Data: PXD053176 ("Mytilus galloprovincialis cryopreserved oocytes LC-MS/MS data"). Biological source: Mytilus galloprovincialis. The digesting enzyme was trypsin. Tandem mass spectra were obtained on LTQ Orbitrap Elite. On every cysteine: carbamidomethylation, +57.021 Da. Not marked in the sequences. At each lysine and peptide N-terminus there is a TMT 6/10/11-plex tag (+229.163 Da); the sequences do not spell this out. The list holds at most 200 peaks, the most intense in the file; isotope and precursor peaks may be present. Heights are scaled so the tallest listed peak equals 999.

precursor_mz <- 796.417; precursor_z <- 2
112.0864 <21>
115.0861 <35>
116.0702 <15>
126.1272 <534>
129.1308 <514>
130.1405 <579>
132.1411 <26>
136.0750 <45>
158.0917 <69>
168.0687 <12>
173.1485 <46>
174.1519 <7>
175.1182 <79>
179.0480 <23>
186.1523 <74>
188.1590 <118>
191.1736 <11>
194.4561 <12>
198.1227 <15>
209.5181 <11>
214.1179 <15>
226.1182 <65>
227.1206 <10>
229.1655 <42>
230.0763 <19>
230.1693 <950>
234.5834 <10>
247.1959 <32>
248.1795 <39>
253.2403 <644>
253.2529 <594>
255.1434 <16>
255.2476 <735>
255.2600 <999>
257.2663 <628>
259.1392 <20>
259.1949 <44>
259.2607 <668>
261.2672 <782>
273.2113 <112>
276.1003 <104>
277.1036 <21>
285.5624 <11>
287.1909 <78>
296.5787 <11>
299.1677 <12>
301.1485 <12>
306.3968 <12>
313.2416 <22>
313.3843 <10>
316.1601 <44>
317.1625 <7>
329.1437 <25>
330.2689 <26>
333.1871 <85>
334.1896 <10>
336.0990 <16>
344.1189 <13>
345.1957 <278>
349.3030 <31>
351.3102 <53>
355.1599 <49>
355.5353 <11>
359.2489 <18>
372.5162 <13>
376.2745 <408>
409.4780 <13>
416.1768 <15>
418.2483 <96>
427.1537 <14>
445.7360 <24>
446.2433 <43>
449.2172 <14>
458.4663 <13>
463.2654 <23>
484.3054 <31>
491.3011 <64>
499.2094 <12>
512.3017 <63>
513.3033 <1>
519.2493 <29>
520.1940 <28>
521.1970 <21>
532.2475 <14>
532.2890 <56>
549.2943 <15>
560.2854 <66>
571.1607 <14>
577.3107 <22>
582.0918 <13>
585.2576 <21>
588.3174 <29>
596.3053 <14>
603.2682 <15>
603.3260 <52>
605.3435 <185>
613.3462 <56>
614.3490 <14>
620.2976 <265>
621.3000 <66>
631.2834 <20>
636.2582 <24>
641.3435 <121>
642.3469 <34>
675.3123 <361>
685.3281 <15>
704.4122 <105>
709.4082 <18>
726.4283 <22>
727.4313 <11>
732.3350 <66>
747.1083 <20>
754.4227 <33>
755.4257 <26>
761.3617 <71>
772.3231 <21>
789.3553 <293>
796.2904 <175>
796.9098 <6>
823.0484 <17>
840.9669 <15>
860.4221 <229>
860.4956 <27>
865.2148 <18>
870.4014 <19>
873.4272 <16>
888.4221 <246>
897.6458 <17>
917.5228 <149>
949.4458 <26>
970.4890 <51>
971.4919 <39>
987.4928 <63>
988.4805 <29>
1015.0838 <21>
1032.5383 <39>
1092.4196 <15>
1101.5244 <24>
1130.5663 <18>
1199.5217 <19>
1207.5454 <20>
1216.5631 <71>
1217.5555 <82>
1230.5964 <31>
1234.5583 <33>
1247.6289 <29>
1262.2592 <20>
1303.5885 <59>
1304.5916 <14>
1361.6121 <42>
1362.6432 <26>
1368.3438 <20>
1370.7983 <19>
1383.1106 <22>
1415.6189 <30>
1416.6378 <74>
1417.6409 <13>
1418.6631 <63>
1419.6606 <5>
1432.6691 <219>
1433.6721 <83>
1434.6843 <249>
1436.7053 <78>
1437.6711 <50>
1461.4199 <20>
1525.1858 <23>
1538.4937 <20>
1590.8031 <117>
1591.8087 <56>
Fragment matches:
| m/z | ion |
|---|---|
| 376.2745 | y1 +K |
| 491.3011 | y2 +D |
| 605.3435 | y3 +N |
| 704.4122 | y4 +V |
| 860.4956 | y6 +GV |
| 917.5228 | y7 +G |
| 1247.6289 | y10 +TND |
| 345.1957 | b1 +D |
| 446.2433 | b2 +T |
| 560.2854 | b3 +N |
| 675.3123 | b4 +D |
| 732.3350 | b5 +G |
| 789.3553 | b6 +G |
| 888.4221 | b7 +V |
| 987.4928 | b8 +V |
| 1101.5244 | b9 +N |
| 1216.5631 | b10 +D |
| 359.2489 | y1-NH3 |
| 588.3174 | y3-NH3 |
| 772.3231 | b6-NH3 |
| 418.2483 | a2 |
| 532.2890 | a3 |
| 761.3617 | a6 |
| 860.4221 | a7 |
| 214.1179 | GGV internal |
| 230.0763 | DGG internal |
| 329.1437 | VND internal |
| 344.1189 | NDGG internal |
| 230.1693 | intact tag |
| 126.1272 | tag reporter |
| 129.1308 | tag reporter |
| 130.1405 | tag reporter |
Putative peptide: DTNDGGVVNDK
Conf.: secure
Matched intensity: 36% | Measured neutral mass: 1590.819 Da | Residues the ladder does not order: none